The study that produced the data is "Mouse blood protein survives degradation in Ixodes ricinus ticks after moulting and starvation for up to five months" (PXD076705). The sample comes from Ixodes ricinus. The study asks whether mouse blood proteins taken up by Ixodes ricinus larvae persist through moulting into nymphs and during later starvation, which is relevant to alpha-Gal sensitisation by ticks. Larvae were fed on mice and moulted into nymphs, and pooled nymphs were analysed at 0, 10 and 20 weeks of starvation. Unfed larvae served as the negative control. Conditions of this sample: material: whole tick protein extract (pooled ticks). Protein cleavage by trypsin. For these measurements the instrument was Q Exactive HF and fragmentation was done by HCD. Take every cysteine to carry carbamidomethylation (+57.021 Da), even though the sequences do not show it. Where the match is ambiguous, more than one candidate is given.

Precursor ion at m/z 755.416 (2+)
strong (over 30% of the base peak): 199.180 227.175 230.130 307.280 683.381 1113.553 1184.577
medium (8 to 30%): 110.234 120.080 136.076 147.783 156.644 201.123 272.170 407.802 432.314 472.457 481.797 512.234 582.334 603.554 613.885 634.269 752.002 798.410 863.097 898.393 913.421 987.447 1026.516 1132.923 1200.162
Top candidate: LLVASLDDTPVNPR
Probability correct: 99%
Mods: none
Molecular formula: C66H112N18O22
Bonds covered: 9 of 13
Stretches of unproven order: P10-N12, P13-R14
Fragment matches:
227.175,b2
1184.577,y11
683.381,y6
199.180,a2
1113.553,y10
798.410,y7
913.421,y8
582.334,y5
272.170,y2
1026.516,y9